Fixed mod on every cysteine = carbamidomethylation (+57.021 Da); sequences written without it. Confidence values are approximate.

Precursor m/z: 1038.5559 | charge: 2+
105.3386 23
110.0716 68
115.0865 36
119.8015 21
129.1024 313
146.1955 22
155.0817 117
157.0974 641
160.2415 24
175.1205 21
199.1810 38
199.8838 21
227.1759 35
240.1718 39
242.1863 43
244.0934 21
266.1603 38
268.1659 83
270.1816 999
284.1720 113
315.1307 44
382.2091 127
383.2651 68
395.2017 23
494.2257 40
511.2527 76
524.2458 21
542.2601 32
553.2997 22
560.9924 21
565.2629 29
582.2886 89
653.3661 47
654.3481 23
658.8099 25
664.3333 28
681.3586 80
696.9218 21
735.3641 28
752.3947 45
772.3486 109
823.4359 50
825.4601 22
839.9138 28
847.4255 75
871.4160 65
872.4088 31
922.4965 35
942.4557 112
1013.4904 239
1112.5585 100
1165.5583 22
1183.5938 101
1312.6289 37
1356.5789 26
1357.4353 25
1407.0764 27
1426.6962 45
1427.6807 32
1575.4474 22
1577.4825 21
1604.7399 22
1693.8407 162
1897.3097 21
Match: (carb)-ILIPGINEAVAAVTEEEHK
Conf.: secure
Modifications: carbamylation on the N-terminus; Chemical formula: C91H150N24O31; Calculated mass: 2075.0899 Da; From protein: Cytosolic non-specific dipeptidase (CNDP2, Q96KP4); Order not fixed by the main ion series: P4-N7, T14-E15, H18-K19
Fragment ions: 110.0716 is imm. H, 129.1024 is a1, 155.0817 is internal PG, 157.0974 is b1, 199.1810 is internal LI-CO, 227.1759 is internal LI, 242.1863 is a2, 244.0934 is internal NE, 266.1603 is y2-H2O, 268.1659 is internal IPG, 270.1816 is b2, 284.1720 is y2, 315.1307 is internal NEA, 382.2091 is internal PGIN, 383.2651 is b3, 395.2017 is y3-H2O, 511.2527 is internal PGINE, 524.2458 is y4-H2O, 542.2601 is y4, 582.2886 is internal PGINEA, 772.3486 is y6, 847.4255 is y16 2+, 871.4160 is y7, 942.4557 is y8, 1013.4904 is y9, 1112.5585 is y10, 1183.5938 is y11, 1312.6289 is y12, 1693.8407 is y16

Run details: Taxonomy: Homo sapiens. The sample: clinical group: histologically normal; time: adult; material: kidney; extract: basic reversed-phase peptide fractionation; method: basic reversed-phase fractionation, LTQ Orbitrap Velos; fraction: 13. Precursor fragmentation: HCD.